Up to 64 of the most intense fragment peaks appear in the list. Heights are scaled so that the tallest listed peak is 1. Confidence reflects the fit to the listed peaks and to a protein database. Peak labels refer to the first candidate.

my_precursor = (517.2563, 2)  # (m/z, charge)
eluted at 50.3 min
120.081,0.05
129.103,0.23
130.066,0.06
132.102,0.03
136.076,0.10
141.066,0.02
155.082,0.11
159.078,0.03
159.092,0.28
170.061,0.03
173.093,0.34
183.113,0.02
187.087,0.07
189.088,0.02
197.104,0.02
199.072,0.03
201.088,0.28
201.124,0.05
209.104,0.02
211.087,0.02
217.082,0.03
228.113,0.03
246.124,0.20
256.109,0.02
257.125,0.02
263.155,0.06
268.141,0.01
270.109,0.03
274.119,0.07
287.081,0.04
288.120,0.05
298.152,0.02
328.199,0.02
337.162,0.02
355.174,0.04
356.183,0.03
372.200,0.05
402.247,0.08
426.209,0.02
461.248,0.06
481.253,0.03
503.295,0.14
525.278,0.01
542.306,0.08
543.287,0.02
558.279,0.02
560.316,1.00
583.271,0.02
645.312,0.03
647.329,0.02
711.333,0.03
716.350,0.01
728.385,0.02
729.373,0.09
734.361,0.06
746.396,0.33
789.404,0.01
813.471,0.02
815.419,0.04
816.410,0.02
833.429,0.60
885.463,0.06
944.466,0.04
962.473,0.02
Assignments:
ion	m/z
int. GT-H2O	141.066
int. GT	159.078
imm. W	159.092
a2	173.093
int. ES-CO	189.088
int. ES-H2O	199.072
b2	201.088
int. ES	217.082
int. SW-CO	246.124
int. SW-H2O	256.109
b3-H2O	270.109
int. SW	274.119
b3	288.120
y3-NH3	328.199
int. GTGR	372.200
y4	402.247
y5	503.295
y6-H2O	542.306
y6-NH3	543.287
y6	560.316
y7-H2O	728.385
y7-NH3	729.373
y7	746.396
y8-H2O	815.419
y8-NH3	816.410
y8	833.429
y9-H2O	944.466
y9	962.473
Likeliest peptide: AESWGTGRAV (high, 99%)
Theoretical neutral mass: 1032.4989 Da
Intensity explained: 73%
Cleavages seen: 6 of 9
Protein match: Large ribosomal subunit protein uL4 (RPL4, P36578)
Location: 64-73
Precursor neutral mass: 1032.498 Da
Residues the ladder does not order: G7-V10

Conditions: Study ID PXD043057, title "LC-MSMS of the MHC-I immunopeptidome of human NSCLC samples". Sample organism: Homo sapiens. No protease was added before measurement. Instrument: orbitrap.